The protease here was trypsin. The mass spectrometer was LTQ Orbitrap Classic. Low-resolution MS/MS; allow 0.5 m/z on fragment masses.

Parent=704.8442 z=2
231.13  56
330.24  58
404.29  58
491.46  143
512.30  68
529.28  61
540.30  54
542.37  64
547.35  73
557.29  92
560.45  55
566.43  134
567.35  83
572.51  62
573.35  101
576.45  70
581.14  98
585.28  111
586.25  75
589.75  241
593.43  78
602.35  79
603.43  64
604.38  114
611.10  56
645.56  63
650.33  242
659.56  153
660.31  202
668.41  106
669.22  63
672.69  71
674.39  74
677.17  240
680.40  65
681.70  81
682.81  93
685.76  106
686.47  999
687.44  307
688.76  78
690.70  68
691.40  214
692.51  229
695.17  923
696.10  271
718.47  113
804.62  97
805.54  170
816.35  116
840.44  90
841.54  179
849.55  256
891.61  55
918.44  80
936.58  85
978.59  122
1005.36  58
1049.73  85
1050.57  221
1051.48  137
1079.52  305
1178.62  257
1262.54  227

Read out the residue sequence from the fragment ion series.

The precursor has m/z 704.8442 and charge 2+, which gives a neutral mass of 1407.674 Da.

y series, reading in from the C-terminus, initial value water plus a proton (19.018):
y? 404.29: +385.27 = residues left unassigned
y? 491.46: +87.17 = S
y? 604.38: +112.92 = L/I
y? 718.47: +114.09 = N
y? 849.55: +131.08 = M
y? 978.59: +129.04 = E
y? 1079.52: +100.93 = T
y? 1178.62: +99.10 = V
From the last y ion to the whole peptide (MH+): 230.06 = a gap that fits D + D, or E + T, or M + V (order open)

b series | from N-terminus | start H+ (1.007):
b2 231.13: +230.12 = a gap that fits D + D, or E + T, or M + V (order open)
b3 330.24: +99.11 = V
b5 560.45: +230.21 = a gap that fits D + D, or E + T, or M + V (order open)
b6 691.40: +130.95 = M
b7 805.54: +114.14 = N
b8 918.44: +112.90 = L/I
b9 1005.36: +86.92 = S
b? 1262.54: +257.18 = a gap that fits A + W, or E + K/Q, or R + T (order open)
Gap between the last b ion and the whole peptide (MH+, less water): 128.13 = K/Q

Result: [gap 230.12]VTEMNLS[gap 257.18](K/Q), incomplete where a mass is shown. L = Leu or Ile.

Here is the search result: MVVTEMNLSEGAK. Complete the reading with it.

230.12 Da is MV, whose residues add up to 230.109.
257.18 Da is EGA, whose residues add up to 257.101.
Calculated mass 1407.674 Da; observed 1407.674 Da.

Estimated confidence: 0.99
Peak assignments: y4 at 404.29; y5 at 491.46; y6 at 604.38; y7 at 718.47; y8 at 849.55; y9 at 978.59; y10 at 1079.52; y10 2+ at 540.30; y11 at 1178.62; b2 at 231.13; b3 at 330.24; b5 at 560.45; b6 at 691.40; b7 at 805.54; b8 at 918.44; b9 at 1005.36; b12 at 1262.54; b5-H2O at 542.37; b6-NH3 at 674.39